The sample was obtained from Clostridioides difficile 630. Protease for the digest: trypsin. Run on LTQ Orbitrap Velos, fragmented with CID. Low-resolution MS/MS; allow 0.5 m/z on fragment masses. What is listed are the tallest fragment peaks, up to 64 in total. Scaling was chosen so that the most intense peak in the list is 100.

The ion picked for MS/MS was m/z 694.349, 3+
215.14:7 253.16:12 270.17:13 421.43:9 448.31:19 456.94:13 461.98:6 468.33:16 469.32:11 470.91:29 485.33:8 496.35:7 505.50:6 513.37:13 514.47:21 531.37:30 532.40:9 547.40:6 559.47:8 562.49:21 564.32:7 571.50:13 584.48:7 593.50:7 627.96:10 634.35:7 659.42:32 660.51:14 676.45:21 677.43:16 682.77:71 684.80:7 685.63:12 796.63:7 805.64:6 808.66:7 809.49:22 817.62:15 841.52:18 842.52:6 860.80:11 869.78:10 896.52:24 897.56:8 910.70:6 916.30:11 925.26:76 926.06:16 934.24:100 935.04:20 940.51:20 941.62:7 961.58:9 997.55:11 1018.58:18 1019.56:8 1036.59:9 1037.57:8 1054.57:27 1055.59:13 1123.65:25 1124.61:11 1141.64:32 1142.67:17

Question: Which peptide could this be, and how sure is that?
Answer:
1) TLEKPGTNVSGTSDFVSVDK, 99%

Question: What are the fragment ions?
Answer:
934.24 y18²⁺
925.26 y18-H2O²⁺
1141.64 y11
470.91 b9²⁺
1054.57 y10
896.52 y8
809.49 y7
514.47 b10²⁺
676.45 y6-H2O
562.49 y11-H2O²⁺
940.51 b9
448.31 y4
841.52 b8
1142.67 y11 iso1
817.62 b16²⁺
1055.59 y10 iso1
571.50 y11²⁺
685.63 b14-H2O²⁺
997.55 y9
627.96 b13-H2O²⁺
869.78 y17²⁺
421.43 b8²⁺
1036.59 y10-H2O
897.56 y8 iso1
941.62 b9 iso1
584.48 b12-H2O²⁺
215.14 b2
808.66 b16-H2O²⁺
593.50 b12²⁺
796.63 y16-H2O²⁺
505.50 b10-H2O²⁺
910.70 b18²⁺
805.64 y16²⁺
547.40 y5
842.52 b8 iso1